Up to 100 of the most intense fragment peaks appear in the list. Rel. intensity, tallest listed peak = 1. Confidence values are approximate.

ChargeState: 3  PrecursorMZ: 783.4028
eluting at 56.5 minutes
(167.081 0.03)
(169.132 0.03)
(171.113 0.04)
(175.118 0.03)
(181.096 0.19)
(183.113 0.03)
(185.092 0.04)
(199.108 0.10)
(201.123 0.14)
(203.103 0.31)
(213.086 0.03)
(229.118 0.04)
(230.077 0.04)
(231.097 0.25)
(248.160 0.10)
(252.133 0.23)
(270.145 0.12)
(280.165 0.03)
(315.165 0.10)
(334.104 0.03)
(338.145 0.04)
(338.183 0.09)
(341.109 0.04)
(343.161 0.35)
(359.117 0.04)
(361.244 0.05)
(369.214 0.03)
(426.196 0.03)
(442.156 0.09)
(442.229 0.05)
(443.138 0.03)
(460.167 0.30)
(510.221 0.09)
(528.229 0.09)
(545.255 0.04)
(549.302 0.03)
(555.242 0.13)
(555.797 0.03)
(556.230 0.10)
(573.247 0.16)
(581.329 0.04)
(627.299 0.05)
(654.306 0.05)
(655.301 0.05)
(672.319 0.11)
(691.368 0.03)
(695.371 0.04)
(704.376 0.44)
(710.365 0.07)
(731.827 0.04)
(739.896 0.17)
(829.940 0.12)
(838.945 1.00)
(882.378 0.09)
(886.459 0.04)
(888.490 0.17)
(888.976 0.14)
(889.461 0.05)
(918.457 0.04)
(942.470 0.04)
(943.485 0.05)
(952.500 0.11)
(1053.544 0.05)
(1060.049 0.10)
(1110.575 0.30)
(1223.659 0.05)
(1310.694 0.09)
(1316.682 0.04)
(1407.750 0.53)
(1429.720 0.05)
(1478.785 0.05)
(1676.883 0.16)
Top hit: TENDLVPTAPSLGTK(gg)EGYLTK (prob. 0.99)
PTMs: a diglycine remnant of ubiquitin on K15
Calculated mass: 2347.1907 Da
Error: -1.8 ppm
Protein match: Dual adapter for phosphotyrosine and 3-phosphotyrosine and 3-phosphoinositide (Dapp1, Q9QXT1)
Taxon: Mus musculus
Fragment ions:
- 167.08: internal PS-H2O
- 171.11: internal LG
- 181.10: internal PT-H2O
- 183.11: internal SL-H2O
- 185.09: internal PS
- 199.11: internal PT
- 201.12: internal SL
- 203.10: a2
- 213.09: b2-H2O
- 229.12: internal DL
- 230.08: internal ND
- 231.10: b2
- 248.16: y2
- 252.13: internal PTA-H2O
- 270.15: internal PTA
- 341.11: internal END-H2O
- 343.16: internal NDL
- 359.12: internal END
- 361.24: y3
- 369.21: internal VPTA
- 442.16: b4-H2O
- 442.23: internal NDLV
- 443.14: b4-NH3
- 460.17: b4
- 545.26: a5
- 555.24: b5-H2O
- 555.80: y9++
- 556.23: b5-NH3
- 573.25: b5
- 581.33: y5
- 654.31: b6-H2O
- 672.32: b6
- 695.37: y12-H2O++
- 704.38: y12++
- 710.37: y6
- 739.90: y13++
- 829.94: y15-H2O++
- 838.95: y15++
- 952.50: y7
- 1110.58: y9
- 1223.66: y10
- 1310.69: y11
- 1407.75: y12
- 1478.79: y13
- 1676.88: y15

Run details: Origin (species): Mus musculus. Experimental condition: material: macrophages; treatment: lipopolysaccharide; extract: K-ε-GG ubiquitin remnant peptide enrichment. Proteins were digested with trypsin. Instrument = Q Exactive; fragmentation = HCD.